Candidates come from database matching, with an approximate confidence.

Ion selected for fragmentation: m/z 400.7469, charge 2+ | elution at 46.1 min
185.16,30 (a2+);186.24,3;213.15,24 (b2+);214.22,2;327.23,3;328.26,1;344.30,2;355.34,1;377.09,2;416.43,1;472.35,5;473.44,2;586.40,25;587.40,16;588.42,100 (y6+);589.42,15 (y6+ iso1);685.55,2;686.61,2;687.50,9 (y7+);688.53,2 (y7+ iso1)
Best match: IVGDVLGK [high, 90%]
PTMs: none
Molecular formula: C36H65N9O11
Mass error: -1.4 ppm
Intensity explained: 72%
Backbone bonds with an ion: 2 of 7
Source protein: DNA topoisomerase (ATP-hydrolyzing) (gyrA, Q600B1)
Location: 107-114
Species: Mesomycoplasma hyopneumoniae
Measured neutral mass: 799.479 Da
Order taken from the database: G3-K8

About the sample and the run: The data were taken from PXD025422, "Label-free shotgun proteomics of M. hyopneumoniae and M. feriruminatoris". The study's record names Mesomycoplasma hyopneumoniae 232 and Mycoplasma feriruminatoris. Sample conditions: strain: 232; material: cells; medium: Hayflick medium without glucose with 0.5% sodium pyruvate; time: 48 h growth. The proteins were cleaved with trypsin. Instrument: LTQ Orbitrap Velos, CID. MS2 resolution: low (0.5 m/z tolerance).